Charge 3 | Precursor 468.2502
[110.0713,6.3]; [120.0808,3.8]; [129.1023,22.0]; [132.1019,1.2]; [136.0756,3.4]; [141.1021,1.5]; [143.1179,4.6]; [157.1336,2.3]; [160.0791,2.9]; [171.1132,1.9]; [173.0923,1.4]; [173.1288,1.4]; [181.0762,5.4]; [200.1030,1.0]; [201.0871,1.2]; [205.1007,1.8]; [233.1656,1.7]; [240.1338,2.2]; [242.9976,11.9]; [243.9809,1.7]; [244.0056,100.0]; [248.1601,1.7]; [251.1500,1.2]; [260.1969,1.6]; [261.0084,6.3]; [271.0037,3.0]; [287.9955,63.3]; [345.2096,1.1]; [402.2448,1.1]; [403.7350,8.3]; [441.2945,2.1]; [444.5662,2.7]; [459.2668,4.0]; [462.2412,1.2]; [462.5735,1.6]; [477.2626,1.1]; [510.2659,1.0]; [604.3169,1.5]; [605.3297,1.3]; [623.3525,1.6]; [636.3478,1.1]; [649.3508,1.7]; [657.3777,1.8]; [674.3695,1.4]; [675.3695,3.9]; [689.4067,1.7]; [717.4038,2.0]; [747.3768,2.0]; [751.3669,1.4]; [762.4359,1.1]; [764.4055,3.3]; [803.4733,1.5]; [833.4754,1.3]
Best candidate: MTTVHAITATQKT
Posterior probability: 90%
Also possible: none close
PTMs: none | Molecular formula: C59H103N17O20S | Calculated mass: 1401.7286 Da | Bonds covered: 6 of 12 | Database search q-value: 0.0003 | Protein: Glyceraldehyde-3-phosphate dehydrogenase (GAPDH, P04406) | Position in protein: 175-187 | Organism: Homo sapiens | Neutral mass: 1401.729 Da
Labelled peaks: {"H immonium": 110.07, "a2": 205.10, "y2": 248.16, "y6": 649.35, "parent-NH3 3+": 462.57, "y8": 833.48, "parent-H2O 3+": 462.24, "y7": 762.44, "y4": 477.26, "y12 2+": 636.35}

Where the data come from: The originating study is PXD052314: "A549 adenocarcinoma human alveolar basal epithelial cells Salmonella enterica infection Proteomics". The study's record names Escherichia coli and Homo sapiens. Protease treatment was omitted before the peptides were measured. How were the spectra acquired? On Orbitrap Exploris 480, using HCD.